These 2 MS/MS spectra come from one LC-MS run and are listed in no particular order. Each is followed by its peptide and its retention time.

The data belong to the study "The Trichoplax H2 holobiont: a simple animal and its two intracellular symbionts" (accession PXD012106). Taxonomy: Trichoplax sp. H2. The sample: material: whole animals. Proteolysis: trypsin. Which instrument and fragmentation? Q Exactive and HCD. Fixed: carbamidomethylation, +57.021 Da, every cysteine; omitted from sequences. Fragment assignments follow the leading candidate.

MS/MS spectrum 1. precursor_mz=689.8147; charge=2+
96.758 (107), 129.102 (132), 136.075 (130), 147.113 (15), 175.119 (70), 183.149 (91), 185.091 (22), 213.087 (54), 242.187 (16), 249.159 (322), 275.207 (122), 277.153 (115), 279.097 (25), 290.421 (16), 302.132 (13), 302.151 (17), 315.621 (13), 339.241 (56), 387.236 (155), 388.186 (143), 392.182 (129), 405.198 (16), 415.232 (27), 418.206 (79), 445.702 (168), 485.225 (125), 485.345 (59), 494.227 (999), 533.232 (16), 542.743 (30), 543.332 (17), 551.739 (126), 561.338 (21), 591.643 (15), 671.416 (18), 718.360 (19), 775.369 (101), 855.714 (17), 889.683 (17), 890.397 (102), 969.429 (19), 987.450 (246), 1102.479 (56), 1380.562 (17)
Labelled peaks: 136.075 = imm. Y, 175.119 = y1, 185.091 = int. DP-CO, 213.087 = int. DP, 249.159 = a2, 277.153 = b2, 279.097 = int. YD, 388.186 = y7++, 392.182 = b3, 418.206 = y3, 445.702 = y8++, 485.225 = y9-H2O++, 494.227 = y9++, 533.232 = y4, 542.743 = y10-H2O++, 551.739 = y10++, 775.369 = y7, 890.397 = y8, 969.429 = y9-H2O, 987.450 = y9, 1102.479 = y10
Leading candidate: LYDPN[Deamidated]GGKDNER (almost certain)
Recorded at 45.8 min

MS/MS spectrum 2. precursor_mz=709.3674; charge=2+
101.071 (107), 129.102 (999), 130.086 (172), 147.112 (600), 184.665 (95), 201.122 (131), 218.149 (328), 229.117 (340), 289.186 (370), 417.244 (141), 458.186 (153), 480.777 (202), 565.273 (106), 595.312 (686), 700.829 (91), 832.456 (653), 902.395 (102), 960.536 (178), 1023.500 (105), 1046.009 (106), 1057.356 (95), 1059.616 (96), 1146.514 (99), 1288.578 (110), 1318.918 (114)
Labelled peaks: 101.071 = imm. Q, 129.102 = y1-H2O, 130.086 = y1-NH3, 147.112 = y1, 201.122 = a2, 218.149 = y2, 229.117 = b2, 289.186 = y3, 417.244 = y4, 458.186 = b4, 480.777 = y10++, 565.273 = b11++, 595.312 = y12++, 832.456 = y9, 960.536 = y10
Leading candidate: LN[Deamidated]NDKGSTAVQAAK (almost certain)
Recorded at 40.9 min